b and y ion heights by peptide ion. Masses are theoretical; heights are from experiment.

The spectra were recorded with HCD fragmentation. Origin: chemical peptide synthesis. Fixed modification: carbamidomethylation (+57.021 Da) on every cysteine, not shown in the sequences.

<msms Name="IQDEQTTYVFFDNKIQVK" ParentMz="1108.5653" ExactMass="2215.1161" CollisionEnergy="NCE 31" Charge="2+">
<mzs>147.113 242.150 246.181 357.177 374.240 486.219 487.324 614.278 615.419 715.326 729.462 844.489 930.481 987.994 991.557 1052.023 1078.505 1138.625 1237.694 1400.757 1501.805 1602.853</mzs>
<intensities>4 62 26 30 29 29 30 15 6 6 47 33 15 15 42 7 7 100 72 41 28 18</intensities>
<annotation>"y1" "b2" "y2" "b3" "y3" "b4" "y4" "b5" "y5" "b6" "y6" "y7" "y15++" "y16++" "y8" "y17++" "b9" "y9" "y10" "y11" "y12" "y13"</annotation>
</msms>

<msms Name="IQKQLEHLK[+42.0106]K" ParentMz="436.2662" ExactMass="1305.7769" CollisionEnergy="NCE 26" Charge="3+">
<mzs>147.113 242.150 284.184 317.218 348.706 370.245 405.248 430.302 439.248 469.277 498.303 533.324 567.361 580.843 597.354 696.404 740.430 809.488 877.489 937.547</mzs>
<intensities>7 17 10 11 2 2 3 10 3 8 2 100 17 3 37 8 1 11 2 9</intensities>
<annotation>"y1" "b2" "y4++" "y2" "y5++" "b3" "y6++" "y3" "b7++" "y7++" "b4" "y8++" "y4" "b9++" "y9++" "y5" "b6" "y6" "b7" "y7"</annotation>
</msms>

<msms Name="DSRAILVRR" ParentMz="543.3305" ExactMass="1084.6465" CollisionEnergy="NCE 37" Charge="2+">
<mzs>175.119 203.066 359.167 364.250 430.204 430.288 442.301 485.817 656.373 727.494 755.441 911.542</mzs>
<intensities>100 2 8 2 2 1 3 76 7 6 6 16</intensities>
<annotation>"y1" "b2" "b3" "y6++" "b4" "y3" "y7++" "y8++" "b6" "y6" "b7" "b8"</annotation>
</msms>

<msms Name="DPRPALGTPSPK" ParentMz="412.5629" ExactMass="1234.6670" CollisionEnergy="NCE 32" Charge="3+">
<mzs>147.113 213.087 214.629 233.624 244.166 269.143 331.198 354.195 369.188 428.250 466.241 512.301 529.298 537.278 586.320 650.362 699.404 707.383</mzs>
<intensities>16 2 25 5 100 6 23 3 28 58 2 3 9 36 34 3 3 6</intensities>
<annotation>"y1" "b2" "y4++" "b4++" "y2" "b5++" "y3" "b7++" "b3" "y4" "b4" "y10++" "y5" "b5" "y6" "b6" "y7" "b7"</annotation>
</msms>

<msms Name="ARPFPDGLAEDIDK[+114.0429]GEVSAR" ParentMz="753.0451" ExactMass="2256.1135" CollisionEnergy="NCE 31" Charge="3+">
<mzs>175.119 228.146 333.188 371.188 427.730 430.733 432.257 463.248 472.267 488.246 544.788 561.299 585.283 602.302 618.321 684.346 741.368 820.407 854.452 860.458 893.434 925.489 975.485 1054.532 1088.569 1169.559 1203.596 1282.643 1332.639 1397.670</mzs>
<intensities>20 4 24 11 7 24 21 15 14 17 13 17 22 13 100 20 39 9 49 34 9 28 67 17 16 65 17 11 11 17</intensities>
<annotation>"y1" "b2" "y3" "b7++" "b8++" "y7++" "y4" "b9++" "b4" "y8++" "y9++" "y5" "b11++" "y10++" "y6" "b6" "b7" "b14++" "b8" "y7" "y16++" "b9" "y8" "b10" "y9" "b11" "y10" "b12" "y11" "b13"</annotation>
</msms>

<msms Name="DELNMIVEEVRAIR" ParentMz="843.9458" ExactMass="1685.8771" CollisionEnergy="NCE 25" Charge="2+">
<mzs>175.119 245.077 358.161 359.240 472.204 486.285 542.827 603.244 608.348 614.410 665.369 700.348 716.328 721.911 743.452 786.432 815.397 872.495 944.439 971.563 1073.482 1084.647 1328.651 1399.689 1512.773</mzs>
<intensities>22 3 2 5 6 2 2 7 3 10 2 10 9 34 7 100 4 2 2 3 2 1 3 2 12</intensities>
<annotation>"y1" "b2" "b3" "y3" "b4" "y8++" "y9++" "b5" "y10++" "y5" "y11++" "b12++" "b6" "y12++" "y6" "y13++" "b7" "y7" "b8" "y8" "b9" "y9" "b11" "b12" "b13"</annotation>
</msms>

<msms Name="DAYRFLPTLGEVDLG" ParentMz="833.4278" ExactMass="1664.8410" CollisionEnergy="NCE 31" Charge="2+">
<mzs>187.071 189.123 304.150 403.219 432.224 482.748 506.236 539.290 567.801 632.322 653.304 702.367 766.388 863.441 900.467 964.489 1077.573 1134.594 1263.637 1362.705 1477.732</mzs>
<intensities>18 18 6 3 2 2 9 4 14 5 10 2 100 3 14 22 29 13 31 8 22</intensities>
<annotation>"b2" "y2" "y3" "y4" "b7++" "b8++" "b4" "b9++" "b10++" "b11++" "b5" "y7" "b6" "b7" "y9" "b8" "b9" "b10" "b11" "b12" "b13"</annotation>
</msms>

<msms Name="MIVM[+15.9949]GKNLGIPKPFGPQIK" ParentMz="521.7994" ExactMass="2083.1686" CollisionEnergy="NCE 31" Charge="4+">
<mzs>147.113 245.132 260.197 344.200 393.729 452.243 457.777 485.308 491.236 506.303 531.987 542.330 580.999 591.356 609.000 614.022 647.898 651.717 689.398 704.919 786.451 790.395 797.477 870.995 914.546 960.501 1011.599</mzs>
<intensities>22 29 9 4 29 3 4 4 3 41 3 11 37 16 3 92 9 36 12 8 100 4 23 7 9 5 30</intensities>
<annotation>"y1" "b2" "y2" "b3" "y7++" "b8++" "y8++" "y4" "b4" "y9++" "y15+++" "y5" "y16+++" "y11++" "b17+++" "y17+++" "y12++" "y18+++" "y6" "y13++" "y7" "b7" "y15++" "y16++" "y8" "b9" "y9"</annotation>
</msms>

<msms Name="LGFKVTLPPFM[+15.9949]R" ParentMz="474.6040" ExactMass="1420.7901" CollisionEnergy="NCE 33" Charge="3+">
<mzs>171.113 175.119 283.641 318.181 322.154 323.700 332.168 446.276 469.223 545.345 566.276 646.392 663.328 759.476 877.460</mzs>
<intensities>4 7 22 3 2 1 100 8 11 9 98 30 41 35 2</intensities>
<annotation>"b2" "y1" "y4++" "b3" "y2" "b6++" "y5++" "b4" "y3" "b5" "y4" "b6" "y5" "b7" "y7"</annotation>
</msms>

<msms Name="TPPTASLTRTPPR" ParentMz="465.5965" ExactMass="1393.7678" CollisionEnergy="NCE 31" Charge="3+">
<mzs>175.119 199.108 369.224 464.272 470.272 499.791 550.315 598.841 647.367</mzs>
<intensities>2 6 2 1 1 5 14 100 3</intensities>
<annotation>"y1" "b2" "y3" "y8++" "y4" "y9++" "y10++" "y11++" "y12++"</annotation>
</msms>